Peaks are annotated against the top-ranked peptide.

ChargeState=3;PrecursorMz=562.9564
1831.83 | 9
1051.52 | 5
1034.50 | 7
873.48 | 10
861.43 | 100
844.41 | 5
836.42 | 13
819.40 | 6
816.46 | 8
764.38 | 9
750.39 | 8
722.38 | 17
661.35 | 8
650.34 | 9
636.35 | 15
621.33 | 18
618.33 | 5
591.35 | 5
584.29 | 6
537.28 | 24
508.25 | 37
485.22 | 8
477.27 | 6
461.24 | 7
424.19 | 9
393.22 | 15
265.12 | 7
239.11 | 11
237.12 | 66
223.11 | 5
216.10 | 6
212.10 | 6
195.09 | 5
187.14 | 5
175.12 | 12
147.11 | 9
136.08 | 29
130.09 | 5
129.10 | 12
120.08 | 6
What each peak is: y4 at 508.25, b5 at 537.28, y5 at 621.33, y6 at 722.38, b6 at 636.35, y3 at 393.22, y7 at 836.42, y1 at 175.12, b2 at 239.11, b4 at 424.19, b7 at 750.39, y9-NH3 at 1034.50, y7-NH3 at 819.40, F immonium at 120.08, b6-H2O at 618.33, y9 at 1051.52
Proposed peptide: THGQLVNTNTIDAFR [firm]
Mods: none; Theoretical neutral mass: 1685.8485 Da; Mass error: -0.7 ppm; Explained intensity: 38%; Bonds covered: 11 of 14; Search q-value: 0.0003; Precursor neutral mass: 1685.847 Da; Residues whose order the peaks leave open: T1-H2, G3-Q4, A13-F14

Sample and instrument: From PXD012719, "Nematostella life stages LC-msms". Sample source (organism): Nematostella vectensis. Enzyme used for proteolysis: trypsin. Instrument = Q Exactive. Where isotope peaks gave a fragment's charge, it was converted to its singly charged m/z.